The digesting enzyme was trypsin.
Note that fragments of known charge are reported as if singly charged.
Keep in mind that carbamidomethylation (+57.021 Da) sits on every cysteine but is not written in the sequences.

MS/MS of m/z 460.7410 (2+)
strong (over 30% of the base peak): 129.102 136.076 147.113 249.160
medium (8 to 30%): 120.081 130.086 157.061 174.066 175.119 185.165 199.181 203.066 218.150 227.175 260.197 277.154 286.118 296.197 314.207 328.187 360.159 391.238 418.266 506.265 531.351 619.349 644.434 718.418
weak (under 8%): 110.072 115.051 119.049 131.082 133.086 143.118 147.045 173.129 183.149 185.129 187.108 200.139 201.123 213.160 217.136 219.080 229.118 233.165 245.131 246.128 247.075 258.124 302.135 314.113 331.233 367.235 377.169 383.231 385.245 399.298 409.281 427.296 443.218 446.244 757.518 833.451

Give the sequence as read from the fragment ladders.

From precursor m/z 460.7410 and charge 2+, the neutral mass comes to 919.467 Da.

The y ladder begins at 19.018 (water plus a proton) and is read from the C-terminus:
y1 147.113: +128.095 = K
y2 260.197: +113.084 = L/I
y3 391.238: +131.041 = M
y4 506.265: +115.027 = D
y5 619.349: +113.084 = L/I
y6 718.418: +99.069 = V
y7 833.451: +115.033 = D
What remains between the final y ion and the whole peptide (MH+)? 87.02 = S

b ions, from the N-terminus, starting at a proton (1.007):
b2 203.066: +202.059 = a mass that would fit A + M, or D + S
b3 302.135: +99.069 = V

We match the spectrum to SDVLDMLK, calculated mass 919.468 Da. The masses do not tell L from I, so that choice is not read from the ladders.

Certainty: 99%
Peak labels: 129.10 -> y1-H2O; 130.09 -> y1-NH3; 147.11 -> y1; 203.07 -> b2; 260.20 -> y2; 302.14 -> b3; 328.19 -> int DVL; 360.16 -> int LDM; 391.24 -> y3; 506.27 -> y4; 619.35 -> y5; 718.42 -> y6; 833.45 -> y7